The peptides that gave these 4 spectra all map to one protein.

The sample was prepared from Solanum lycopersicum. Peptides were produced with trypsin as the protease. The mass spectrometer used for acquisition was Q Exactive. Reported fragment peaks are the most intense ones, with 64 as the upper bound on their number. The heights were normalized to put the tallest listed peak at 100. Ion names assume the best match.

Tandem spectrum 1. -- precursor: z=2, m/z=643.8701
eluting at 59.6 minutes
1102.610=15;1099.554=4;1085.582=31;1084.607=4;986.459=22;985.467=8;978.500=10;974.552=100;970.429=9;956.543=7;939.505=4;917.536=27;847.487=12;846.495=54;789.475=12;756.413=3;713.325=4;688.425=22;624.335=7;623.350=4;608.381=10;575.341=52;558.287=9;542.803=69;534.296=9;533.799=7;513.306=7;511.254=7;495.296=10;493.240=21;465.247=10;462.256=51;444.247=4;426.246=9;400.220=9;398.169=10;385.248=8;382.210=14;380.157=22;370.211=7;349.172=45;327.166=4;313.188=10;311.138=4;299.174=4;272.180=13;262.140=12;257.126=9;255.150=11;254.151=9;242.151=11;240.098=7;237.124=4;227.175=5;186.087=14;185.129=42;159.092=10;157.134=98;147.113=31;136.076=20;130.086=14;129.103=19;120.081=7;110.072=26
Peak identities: y1 +K 147.113, y2 +D 262.140, y3 +S 349.172, y4 +L 462.256, y5 +I 575.341, y6 +I 688.425, y7 +T 789.475, y8 +G 846.495, y9 +A 917.536, y10 +G 974.552, y11 +Q 1102.610, b2 +AL 185.129, b3 +Q 313.188, b4 +G 370.211, y1-H2O 129.103, y1-NH3 130.086, y4-H2O 444.247, y10-H2O 956.543, y11-H2O 1084.607, y11-NH3 1085.582, y11-H2O++ 542.803, a2 157.134, int QG 186.087, int II 227.175, int LQ 242.151, int QGA 257.126, int LQG 299.174, int GTII 385.248
Proposed peptide: ALQGAGTIILSDK
Assignment confidence: very high, 99%

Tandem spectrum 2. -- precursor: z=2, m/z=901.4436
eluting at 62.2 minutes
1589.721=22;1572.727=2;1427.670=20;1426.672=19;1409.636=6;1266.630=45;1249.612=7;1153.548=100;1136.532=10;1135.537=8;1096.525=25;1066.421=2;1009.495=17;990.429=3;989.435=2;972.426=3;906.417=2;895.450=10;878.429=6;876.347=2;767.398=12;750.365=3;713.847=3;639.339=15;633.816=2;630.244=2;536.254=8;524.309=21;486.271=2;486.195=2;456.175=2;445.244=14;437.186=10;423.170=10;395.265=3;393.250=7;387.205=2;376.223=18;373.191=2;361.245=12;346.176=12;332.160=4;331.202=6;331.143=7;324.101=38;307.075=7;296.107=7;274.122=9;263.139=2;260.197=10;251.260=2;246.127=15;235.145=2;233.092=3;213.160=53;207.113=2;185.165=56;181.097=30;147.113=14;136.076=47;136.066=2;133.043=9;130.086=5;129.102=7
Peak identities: y1 +K 147.113, y2 +L 260.197, y3 +T 361.245, y4 +Y 524.309, y5 +D 639.339, y6 +Q 767.398, y7 +Q 895.450, y8 +N 1009.495, y9 +S 1096.525, y10 +G 1153.548, y11 +L 1266.630, y11++ 633.816, y12 +C[Carbamidomethyl] 1426.672, y13 +Y 1589.721, b2 +IV 213.160, b3 +Y 376.223, b4 +C[Carbamidomethyl] 536.254, y1-H2O 129.102, y1-NH3 130.086, y6-NH3 750.365, y7-NH3 878.429, y10-H2O 1135.537, y10-NH3 1136.532, y11-NH3 1249.612, y12-NH3 1409.636, a2 185.165, int VY-CO 235.145, int C[Carbamidomethyl]L-CO 246.127, int VY 263.139, int C[Carbamidomethyl]L 274.122, int YC[Carbamidomethyl]-CO 296.107, int YC[Carbamidomethyl] 324.101, int C[Carbamidomethyl]LG 331.143, int VYC[Carbamidomethyl] 423.170, int YC[Carbamidomethyl]L 437.186, int NQQD 486.195, imm(C(cam)) 133.043, imm(Y) 136.076, y12 isotope 1427.670
Proposed peptide: IVYC[Carbamidomethyl]LGSNQQDYTLK
Assignment confidence: very high, 99%

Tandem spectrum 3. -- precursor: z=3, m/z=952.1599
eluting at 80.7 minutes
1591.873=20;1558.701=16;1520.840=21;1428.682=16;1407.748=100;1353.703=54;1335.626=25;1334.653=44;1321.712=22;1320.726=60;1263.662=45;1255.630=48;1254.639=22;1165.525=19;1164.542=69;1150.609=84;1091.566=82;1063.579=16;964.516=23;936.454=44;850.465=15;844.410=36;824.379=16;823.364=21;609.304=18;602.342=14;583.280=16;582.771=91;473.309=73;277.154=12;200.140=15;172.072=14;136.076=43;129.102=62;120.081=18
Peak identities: y4 473.309, y5 +E 602.342, y7 +TF 850.465, y8 +N 964.516, y9 +V 1063.579, y10 +S 1150.609, y12 +GI 1320.726, y13 +S 1407.748, y14 +I 1520.840, y15 +A 1591.873, b7 823.364, b8 +L 936.454, b11 +GNG 1164.542, b11++ 582.771, b13 +VA 1334.653, y1-H2O 129.102, b17-NH3++ 844.410, int GN 172.072, imm(F) 120.081
Proposed peptide: KFETDAMLGNGVAISGISVNTFEPTKK
Assignment confidence: very high, 99%

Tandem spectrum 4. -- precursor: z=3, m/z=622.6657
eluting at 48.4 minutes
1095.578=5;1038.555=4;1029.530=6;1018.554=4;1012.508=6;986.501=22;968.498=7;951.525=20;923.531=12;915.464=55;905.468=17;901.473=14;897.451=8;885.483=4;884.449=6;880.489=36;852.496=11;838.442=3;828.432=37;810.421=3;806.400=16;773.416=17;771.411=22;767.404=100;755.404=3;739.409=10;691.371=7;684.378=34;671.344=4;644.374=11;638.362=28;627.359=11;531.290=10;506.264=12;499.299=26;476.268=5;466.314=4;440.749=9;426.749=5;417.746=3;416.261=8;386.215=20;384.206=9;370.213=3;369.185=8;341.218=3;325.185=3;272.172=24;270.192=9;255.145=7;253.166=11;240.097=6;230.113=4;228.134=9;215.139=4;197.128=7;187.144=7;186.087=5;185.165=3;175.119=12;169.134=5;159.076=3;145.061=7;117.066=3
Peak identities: y1 +R 175.119, y2 +P 272.172, y3 +N 386.215, y4 +I 499.299, y5 +Q 627.359, y6 +G 684.378, y7 +S 771.411, y8 +G 828.432, y9 +S 915.464, y10 +A 986.501, b2 +IR 270.192, b4 +PV 466.314, b6 +GD 638.362, b7 +E 767.404, b7++ 384.206, b8 +L 880.489, b8++ 440.749, b9 +A 951.525, b9++ 476.268, b10 +S 1038.555, b11 +G 1095.578, y2-NH3 255.145, y3-NH3 369.185, y8-H2O 810.421, y9-H2O 897.451, y10-H2O 968.498, b2-NH3 253.166, a7 739.409, a8 852.496, a9 923.531, int SG-CO 117.066, int SG 145.061, int AS 159.076, int PV-CO 169.134, int GQ 186.087, int PV 197.128, int IN 228.134, int INP 325.185
Proposed peptide: IRPVGDELASGSGQINPR
Assignment confidence: very high, 99%

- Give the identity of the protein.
  Uncharacterized protein (A0A3Q7HZF2).

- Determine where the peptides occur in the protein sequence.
  KFETDAMLGNGVAISGISVNTFEPTKK (237-263), IVYCLGSNQQDYTLK (301-315), ALQGAGTIILSDK (316-328), IRPVGDELASGSGQINPR (473-490).

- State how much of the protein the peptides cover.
  73 of 652 residues; coverage 11%.